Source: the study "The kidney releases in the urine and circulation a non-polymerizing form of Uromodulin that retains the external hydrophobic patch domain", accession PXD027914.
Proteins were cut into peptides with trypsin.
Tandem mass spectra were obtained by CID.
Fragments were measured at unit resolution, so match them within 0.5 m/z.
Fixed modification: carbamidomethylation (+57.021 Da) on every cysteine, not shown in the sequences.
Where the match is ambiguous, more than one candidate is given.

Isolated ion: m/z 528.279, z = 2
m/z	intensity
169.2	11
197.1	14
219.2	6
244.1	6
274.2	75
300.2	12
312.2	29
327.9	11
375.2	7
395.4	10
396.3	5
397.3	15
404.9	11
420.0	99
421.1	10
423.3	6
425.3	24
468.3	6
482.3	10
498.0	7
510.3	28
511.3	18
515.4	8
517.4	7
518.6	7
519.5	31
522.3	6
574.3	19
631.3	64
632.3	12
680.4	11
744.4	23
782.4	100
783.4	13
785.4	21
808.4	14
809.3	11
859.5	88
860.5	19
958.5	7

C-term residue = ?
The residue is arginine (R).

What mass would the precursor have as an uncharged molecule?
1054.543 Da [(m/z − 1.00728) × 2].

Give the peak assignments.
y2 +VR at 274.2, y4 +QD at 517.4, y5 +G at 574.3, y6 +G at 631.3, y7 +L at 744.4, y8 +D at 859.5, y9 +V at 958.5, b2 +PV at 197.1, b3 +D at 312.2, b4 +L at 425.3, b5 +G at 482.3, b8 +GQD at 782.4, b6-NH3 at 522.3, a2 at 169.2, a4 at 397.3, precursor-H2O²⁺ at 519.5, y6 13C at 632.3, b8 13C at 783.4, y8 13C at 860.5

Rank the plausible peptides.
PVDLGGQDVR (prob. 0.99)

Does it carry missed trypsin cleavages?
Zero.

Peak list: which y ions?
y2, y4, y5, y6, y7, y8 and y9.

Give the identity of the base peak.
You are looking at b8 at m/z 782.4, which corresponds to the first 8 residues (PVDLGGQD), charge 1+.